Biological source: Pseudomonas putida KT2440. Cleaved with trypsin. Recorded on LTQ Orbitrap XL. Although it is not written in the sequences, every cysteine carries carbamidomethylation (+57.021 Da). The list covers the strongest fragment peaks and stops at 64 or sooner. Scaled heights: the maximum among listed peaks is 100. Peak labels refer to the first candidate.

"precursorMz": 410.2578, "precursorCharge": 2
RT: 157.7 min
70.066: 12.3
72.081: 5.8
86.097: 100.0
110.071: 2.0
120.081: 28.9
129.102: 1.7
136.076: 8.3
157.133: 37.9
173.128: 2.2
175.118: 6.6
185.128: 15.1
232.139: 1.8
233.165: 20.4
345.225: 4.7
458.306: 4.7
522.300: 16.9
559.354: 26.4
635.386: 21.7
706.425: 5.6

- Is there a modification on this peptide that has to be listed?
  Negative.

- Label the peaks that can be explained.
  y1 (175.118), y2 (232.139), y3 (345.225), y4 (458.306), y5 (559.354), y6 (706.425), a2 (233.165), L/I immonium (86.097), F immonium (120.081)

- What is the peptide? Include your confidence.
  1. LFTILGR (confident, 98%)

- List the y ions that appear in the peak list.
  y1, y2, y3, y4, y5 and y6.